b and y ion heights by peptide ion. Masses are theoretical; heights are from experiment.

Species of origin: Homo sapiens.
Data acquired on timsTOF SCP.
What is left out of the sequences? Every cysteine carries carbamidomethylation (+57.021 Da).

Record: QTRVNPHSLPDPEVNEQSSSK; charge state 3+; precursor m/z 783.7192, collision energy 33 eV
Mz = 321.177 abundance = 46 assignment = y3+
Mz = 417.222 abundance = 48 assignment = b7++
Mz = 460.738 abundance = 100 assignment = b8++
Mz = 517.281 abundance = 50 assignment = b9++
Mz = 536.267 abundance = 29 assignment = y5+
Mz = 552.762 abundance = 33 assignment = y10++
Mz = 599.326 abundance = 39 assignment = b5+
Mz = 623.320 abundance = 68 assignment = b11++
Mz = 779.353 abundance = 38 assignment = y7+
Mz = 785.902 abundance = 25 assignment = b14++
Mz = 833.438 abundance = 29 assignment = b7+
Mz = 1033.554 abundance = 31 assignment = b9+
Mz = 1104.517 abundance = 35 assignment = y10+

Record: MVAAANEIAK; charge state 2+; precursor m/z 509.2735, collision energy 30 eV
Mz = 231.116 abundance = 93 assignment = b2+
Mz = 331.234 abundance = 88 assignment = y3+
Mz = 460.277 abundance = 38 assignment = y4+
Mz = 574.320 abundance = 73 assignment = y5+
Mz = 645.357 abundance = 71 assignment = y6+
Mz = 716.394 abundance = 100 assignment = y7+
Mz = 787.431 abundance = 81 assignment = y8+
Mz = 886.499 abundance = 52 assignment = y9+

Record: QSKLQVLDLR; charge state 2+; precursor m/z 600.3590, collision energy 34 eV
Mz = 288.203 abundance = 100 assignment = y2+
Mz = 403.230 abundance = 61 assignment = y3+
Mz = 516.314 abundance = 43 assignment = y4+
Mz = 615.382 abundance = 59 assignment = y5+
Mz = 684.404 abundance = 40 assignment = b6+
Mz = 856.525 abundance = 13 assignment = y7+
Mz = 912.515 abundance = 84 assignment = b8+

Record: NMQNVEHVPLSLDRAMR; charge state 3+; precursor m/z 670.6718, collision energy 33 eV
Mz = 374.149 abundance = 43 assignment = b3+
Mz = 488.192 abundance = 62 assignment = b4+
Mz = 529.792 abundance = 99 assignment = y9++
Mz = 579.327 abundance = 36 assignment = y10++
Mz = 587.261 abundance = 41 assignment = b5+
Mz = 647.856 abundance = 100 assignment = y11++
Mz = 712.377 abundance = 66 assignment = y12++
Mz = 761.912 abundance = 18 assignment = y13++
Mz = 818.933 abundance = 64 assignment = y14++
Mz = 853.362 abundance = 41 assignment = b7+
Mz = 882.962 abundance = 47 assignment = y15++

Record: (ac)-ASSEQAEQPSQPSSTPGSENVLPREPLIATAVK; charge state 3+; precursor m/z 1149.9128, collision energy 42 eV
Mz = 417.162 abundance = 35 assignment = b4+
Mz = 418.266 abundance = 57 assignment = y4+
Mz = 489.303 abundance = 44 assignment = y5+
Mz = 545.220 abundance = 75 assignment = b5+
Mz = 597.864 abundance = 61 assignment = y11++
Mz = 616.257 abundance = 100 assignment = b6+
Mz = 654.406 abundance = 39 assignment = y12++
Mz = 745.300 abundance = 67 assignment = b7+
Mz = 760.962 abundance = 38 assignment = y14++
Mz = 825.483 abundance = 43 assignment = y15++
Mz = 868.999 abundance = 11 assignment = y16++
Mz = 873.358 abundance = 35 assignment = b8+
Mz = 941.567 abundance = 10 assignment = y9+
Mz = 946.036 abundance = 34 assignment = y18++
Mz = 970.411 abundance = 33 assignment = b9+
Mz = 1132.118 abundance = 37 assignment = y22++
Mz = 1185.502 abundance = 33 assignment = b11+
Mz = 1288.190 abundance = 5 assignment = y25++
Mz = 1318.607 abundance = 43 assignment = b25++
Mz = 1352.219 abundance = 25 assignment = y26++

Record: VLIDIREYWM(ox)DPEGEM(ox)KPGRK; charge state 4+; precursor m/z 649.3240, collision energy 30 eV
Mz = 366.713 abundance = 83 assignment = y6++
Mz = 457.288 abundance = 43 assignment = y4+
Mz = 524.266 abundance = 42 assignment = y9++
Mz = 554.355 abundance = 63 assignment = b5+
Mz = 572.793 abundance = 94 assignment = y10++
Mz = 585.383 abundance = 66 assignment = y5+
Mz = 630.306 abundance = 71 assignment = y11++
Mz = 703.824 abundance = 71 assignment = y12++
Mz = 732.419 abundance = 67 assignment = y6+
Mz = 774.382 abundance = 100 assignment = b12++
Mz = 796.863 abundance = 79 assignment = y13++
Mz = 918.483 abundance = 37 assignment = y8+
Mz = 1144.578 abundance = 39 assignment = y10+

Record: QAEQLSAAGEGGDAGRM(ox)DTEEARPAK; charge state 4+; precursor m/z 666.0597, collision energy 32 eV
Mz = 329.146 abundance = 39 assignment = b3+
Mz = 457.204 abundance = 57 assignment = b4+
Mz = 542.341 abundance = 38 assignment = y5+
Mz = 570.288 abundance = 24 assignment = b5+
Mz = 657.320 abundance = 30 assignment = b6+
Mz = 724.352 abundance = 46 assignment = y13++
Mz = 728.357 abundance = 23 assignment = b7+
Mz = 781.865 abundance = 23 assignment = y14++
Mz = 799.394 abundance = 29 assignment = b8+
Mz = 800.426 abundance = 42 assignment = y7+
Mz = 810.376 abundance = 47 assignment = y15++
Mz = 838.886 abundance = 67 assignment = y16++
Mz = 856.416 abundance = 10 assignment = b9+
Mz = 903.408 abundance = 100 assignment = y17++
Mz = 931.403 abundance = 13 assignment = b19++
Mz = 931.919 abundance = 17 assignment = y18++
Mz = 1002.956 abundance = 40 assignment = y20++
Mz = 1046.472 abundance = 55 assignment = y21++

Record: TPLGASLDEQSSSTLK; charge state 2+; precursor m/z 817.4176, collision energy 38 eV
Mz = 312.192 abundance = 81 assignment = b3+
Mz = 369.213 abundance = 53 assignment = b4+
Mz = 440.250 abundance = 100 assignment = b5+
Mz = 448.277 abundance = 51 assignment = y4+
Mz = 527.282 abundance = 62 assignment = b6+
Mz = 622.341 abundance = 57 assignment = y6+
Mz = 640.366 abundance = 34 assignment = b7+
Mz = 750.399 abundance = 35 assignment = y7+
Mz = 755.393 abundance = 32 assignment = b8+
Mz = 884.436 abundance = 33 assignment = b9+
Mz = 994.469 abundance = 48 assignment = y9+
Mz = 1194.585 abundance = 32 assignment = y11+

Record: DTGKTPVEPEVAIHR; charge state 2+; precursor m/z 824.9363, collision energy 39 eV
Mz = 312.178 abundance = 73 assignment = y2+
Mz = 402.198 abundance = 82 assignment = b4+
Mz = 496.299 abundance = 58 assignment = y4+
Mz = 503.246 abundance = 72 assignment = b5+
Mz = 595.367 abundance = 33 assignment = y5+
Mz = 600.299 abundance = 42 assignment = b6+
Mz = 821.463 abundance = 100 assignment = y7+
Mz = 828.410 abundance = 61 assignment = b8+
Mz = 950.505 abundance = 44 assignment = y8+
Mz = 1054.505 abundance = 40 assignment = b10+
Mz = 1146.627 abundance = 71 assignment = y10+
Mz = 1247.674 abundance = 68 assignment = y11+